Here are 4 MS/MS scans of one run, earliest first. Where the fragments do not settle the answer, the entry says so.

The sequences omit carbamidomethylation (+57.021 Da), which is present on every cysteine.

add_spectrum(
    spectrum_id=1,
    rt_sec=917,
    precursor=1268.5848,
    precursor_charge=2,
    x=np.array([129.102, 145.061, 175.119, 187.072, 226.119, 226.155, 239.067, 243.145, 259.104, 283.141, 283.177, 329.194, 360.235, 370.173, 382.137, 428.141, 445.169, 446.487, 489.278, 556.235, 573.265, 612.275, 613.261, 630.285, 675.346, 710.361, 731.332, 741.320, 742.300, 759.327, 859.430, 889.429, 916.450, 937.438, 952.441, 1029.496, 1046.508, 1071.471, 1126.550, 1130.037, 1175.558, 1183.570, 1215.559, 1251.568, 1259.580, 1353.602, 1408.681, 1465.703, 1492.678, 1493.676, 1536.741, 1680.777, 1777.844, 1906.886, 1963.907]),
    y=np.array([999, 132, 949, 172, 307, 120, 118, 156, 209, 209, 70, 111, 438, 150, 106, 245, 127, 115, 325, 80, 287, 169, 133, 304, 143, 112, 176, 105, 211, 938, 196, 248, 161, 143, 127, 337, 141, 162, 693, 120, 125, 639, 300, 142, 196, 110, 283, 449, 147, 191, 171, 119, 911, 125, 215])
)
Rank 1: GESGNKGEPGSAGPQGPP(+15.99)GPSGEEGKR
Reliability: probable
Monoisotopic mass: 2535.1586 Da; Order not fixed by the main ion series: G1-E2, S3-N5, P9-S11, P14-Q15, P20-S21, G22-E23, G25-K26
Fragment assignments:
* 175.119 = y1
* 759.327 = b8
* 1777.844 = y19
* 1126.550 = y11
* 1183.570 = y12
* 1465.703 = y15
* 360.235 = y3
* 1029.496 = y10
* 489.278 = y4
* 226.119 = PQ internal
* 630.285 = b7
* 573.265 = b6
* 1408.681 = y14
* 889.429 = y19^2
* 428.141 = b5-NH3
* 1963.907 = y21
* 742.300 = b8-NH3
* 259.104 = SGN internal
* 283.141 = GPQ internal
* 1259.580 = prec-H2O^2
* 859.430 = y8
* 731.332 = a8
* 187.072 = b2
* 1536.741 = y16
* 612.275 = b7-H2O
* 1071.471 = b12
* 916.450 = y9
* 243.145 = NK internal
* 370.173 = PGSAG internal
* 675.346 = y6
* 1046.508 = y22^2
* 613.261 = b7-NH3
* 145.061 = SG internal
* 445.169 = b5
* 1175.558 = y25^2
* 1906.886 = y20
* 1353.602 = b15
* 741.320 = b8-H2O
* 556.235 = b6-NH3

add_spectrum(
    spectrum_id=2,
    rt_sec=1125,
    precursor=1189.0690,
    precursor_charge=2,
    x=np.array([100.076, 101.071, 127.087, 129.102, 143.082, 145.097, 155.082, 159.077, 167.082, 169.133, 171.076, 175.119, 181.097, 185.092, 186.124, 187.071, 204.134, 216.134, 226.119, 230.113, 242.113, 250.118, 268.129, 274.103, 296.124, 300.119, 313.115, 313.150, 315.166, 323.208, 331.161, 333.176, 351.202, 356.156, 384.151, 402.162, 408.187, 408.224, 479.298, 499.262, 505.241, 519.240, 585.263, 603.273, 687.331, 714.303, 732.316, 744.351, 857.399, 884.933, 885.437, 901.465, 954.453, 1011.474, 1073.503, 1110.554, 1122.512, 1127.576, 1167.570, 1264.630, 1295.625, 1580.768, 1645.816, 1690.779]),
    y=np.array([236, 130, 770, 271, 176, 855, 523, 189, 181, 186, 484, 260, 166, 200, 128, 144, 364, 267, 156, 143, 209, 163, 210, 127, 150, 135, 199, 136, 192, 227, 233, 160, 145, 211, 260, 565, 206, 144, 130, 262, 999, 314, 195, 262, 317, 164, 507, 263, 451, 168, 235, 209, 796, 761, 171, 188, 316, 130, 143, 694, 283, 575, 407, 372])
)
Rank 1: none found

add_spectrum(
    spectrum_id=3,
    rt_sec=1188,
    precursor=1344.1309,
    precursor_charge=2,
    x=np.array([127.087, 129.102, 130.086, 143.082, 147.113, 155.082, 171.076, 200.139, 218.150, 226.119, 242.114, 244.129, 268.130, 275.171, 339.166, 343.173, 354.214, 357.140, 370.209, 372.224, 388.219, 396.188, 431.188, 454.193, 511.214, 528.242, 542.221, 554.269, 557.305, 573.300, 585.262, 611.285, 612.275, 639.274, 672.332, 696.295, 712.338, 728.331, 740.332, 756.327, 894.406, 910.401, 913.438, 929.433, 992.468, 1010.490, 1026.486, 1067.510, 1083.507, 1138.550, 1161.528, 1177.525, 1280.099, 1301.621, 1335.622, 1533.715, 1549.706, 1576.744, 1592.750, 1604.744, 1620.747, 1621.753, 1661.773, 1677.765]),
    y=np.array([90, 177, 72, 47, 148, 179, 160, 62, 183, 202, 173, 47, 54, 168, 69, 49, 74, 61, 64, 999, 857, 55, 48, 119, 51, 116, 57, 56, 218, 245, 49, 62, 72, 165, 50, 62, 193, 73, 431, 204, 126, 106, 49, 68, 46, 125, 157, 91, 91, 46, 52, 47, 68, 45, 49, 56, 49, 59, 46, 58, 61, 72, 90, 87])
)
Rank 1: no reliable match

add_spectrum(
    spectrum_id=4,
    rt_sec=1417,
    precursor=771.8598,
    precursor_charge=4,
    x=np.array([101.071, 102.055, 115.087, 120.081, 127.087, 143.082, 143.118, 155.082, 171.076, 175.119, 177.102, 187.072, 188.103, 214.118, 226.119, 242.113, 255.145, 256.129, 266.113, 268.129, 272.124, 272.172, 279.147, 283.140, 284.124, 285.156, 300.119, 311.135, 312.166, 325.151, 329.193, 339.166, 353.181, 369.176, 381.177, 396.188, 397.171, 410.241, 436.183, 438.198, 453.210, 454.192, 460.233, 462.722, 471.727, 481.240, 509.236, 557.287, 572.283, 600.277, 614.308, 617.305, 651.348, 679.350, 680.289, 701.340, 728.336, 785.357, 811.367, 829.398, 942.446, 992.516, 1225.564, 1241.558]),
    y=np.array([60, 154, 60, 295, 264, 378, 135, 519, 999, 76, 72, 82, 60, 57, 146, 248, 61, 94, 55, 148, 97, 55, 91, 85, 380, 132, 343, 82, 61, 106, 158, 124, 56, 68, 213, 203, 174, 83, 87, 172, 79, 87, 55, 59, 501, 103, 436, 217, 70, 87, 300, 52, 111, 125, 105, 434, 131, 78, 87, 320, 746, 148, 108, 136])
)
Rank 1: GLP(+15.99)GPP(+15.99)GAP(+15.99)GPQGFQGPPGEP(+15.99)GEP(+15.99)GASGPMGPR
Reliability: unlikely
Close rivals: GLP(+15.99)GPP(+15.99)GAP(+15.99)GPQGFQGPP(+15.99)GEPGEP(+15.99)GASGPMGPR, unlikely
Fragment assignments under the best match:
* 942.446 = y10
* 471.727 = y10^2
* 509.236 = P(+15.99)GPP(+15.99)GA internal
* 701.340 = y7
* 284.124 = PGE internal
* 300.119 = GEP(+15.99) internal
* 829.398 = y9
* 614.308 = y6
* 120.081 = imm(F)
* 242.113 = P(+15.99)GA internal
* 557.287 = y5
* 381.177 = P(+15.99)GPP(+15.99) internal
* 396.188 = P(+15.99)GPQ internal
* 397.171 = PGEP(+15.99) internal
* 438.198 = P(+15.99)GPP(+15.99)G internal
* 329.193 = y3
* 102.055 = imm(E)
* 268.129 = P(+15.99)GP internal
* 1241.558 = y13
* 143.118 = a2
* 339.166 = PP(+15.99)GA internal
* 325.151 = GPP(+15.99)G internal
* 279.147 = y5^2
* 811.367 = y17^2
* 454.192 = PGEP(+15.99)G internal
* 600.277 = P(+15.99)GPQGF internal
* 283.140 = GPQ internal
* 453.210 = P(+15.99)GPQG internal
* 175.119 = y1
* 255.145 = y2-NH3
* 312.166 = y3-NH3
* 101.071 = imm(Q)
* 462.722 = y10-H2O^2
* 272.172 = y2
* 266.113 = PGE-H2O internal
* 460.233 = y4

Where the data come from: The sample was taken from Homo sapiens. Recorded for this sample: material: anterior tibialis tendon; extract: fascicle (laser capture). The digesting enzyme was trypsin. Mass spectrometer: Q Exactive.